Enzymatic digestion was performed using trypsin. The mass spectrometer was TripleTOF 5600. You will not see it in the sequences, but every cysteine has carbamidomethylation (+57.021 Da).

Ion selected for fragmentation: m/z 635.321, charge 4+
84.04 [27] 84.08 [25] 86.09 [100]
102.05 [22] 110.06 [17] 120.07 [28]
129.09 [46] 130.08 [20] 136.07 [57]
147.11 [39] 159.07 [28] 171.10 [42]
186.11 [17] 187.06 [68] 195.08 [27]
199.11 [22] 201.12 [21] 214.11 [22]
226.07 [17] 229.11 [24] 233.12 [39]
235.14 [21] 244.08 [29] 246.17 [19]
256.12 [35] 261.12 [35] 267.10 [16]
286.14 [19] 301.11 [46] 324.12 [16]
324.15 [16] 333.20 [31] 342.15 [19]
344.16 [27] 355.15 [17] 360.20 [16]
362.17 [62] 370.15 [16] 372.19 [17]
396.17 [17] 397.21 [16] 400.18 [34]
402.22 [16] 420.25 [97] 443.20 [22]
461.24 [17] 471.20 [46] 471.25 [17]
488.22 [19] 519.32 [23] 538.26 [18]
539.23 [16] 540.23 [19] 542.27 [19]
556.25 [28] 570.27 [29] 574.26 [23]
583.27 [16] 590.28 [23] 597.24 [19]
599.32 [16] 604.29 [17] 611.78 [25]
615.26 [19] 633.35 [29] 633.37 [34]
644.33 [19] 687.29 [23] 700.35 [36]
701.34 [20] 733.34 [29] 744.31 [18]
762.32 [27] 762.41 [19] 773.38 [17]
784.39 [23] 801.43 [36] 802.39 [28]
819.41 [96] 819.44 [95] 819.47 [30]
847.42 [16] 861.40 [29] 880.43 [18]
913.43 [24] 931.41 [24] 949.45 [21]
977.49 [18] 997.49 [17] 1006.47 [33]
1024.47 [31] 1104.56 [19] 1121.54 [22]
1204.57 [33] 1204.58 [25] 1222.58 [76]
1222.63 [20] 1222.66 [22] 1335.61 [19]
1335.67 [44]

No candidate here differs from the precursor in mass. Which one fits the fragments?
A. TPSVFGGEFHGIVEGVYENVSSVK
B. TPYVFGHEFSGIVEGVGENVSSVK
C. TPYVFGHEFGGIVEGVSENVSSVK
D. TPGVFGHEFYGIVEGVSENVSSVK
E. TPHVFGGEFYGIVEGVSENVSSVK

Candidate B. How many b and y ions does each candidate match? 6 for A, 15 for B, 10 for C, 6 for D and 5 for E.

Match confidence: 99%
Ions assigned:
| m/z | ion |
|---|---|
| 420.25 | y4 |
| 819.41 | y8 |
| 362.17 | b3 |
| 471.20 | int. FGHE |
| 633.35 | y6 |
| 802.39 | b7 |
| 344.16 | b3-H2O |
| 611.78 | b11++ |
| 913.43 | b8-H2O |
| 931.41 | b8 |
| 574.26 | b10-H2O++ |
| 519.32 | y5 |
| 784.39 | b7-H2O |
| 199.11 | b2 |
| 701.34 | int. PYVFGH |
| 1335.61 | b12 |
| 644.33 | y19+++ |
| 762.41 | y7 |
| 1104.56 | y11 |
| 286.14 | int. VEG |
| 461.24 | b4 |
| 773.38 | b14-H2O++ |
| 583.27 | b10++ |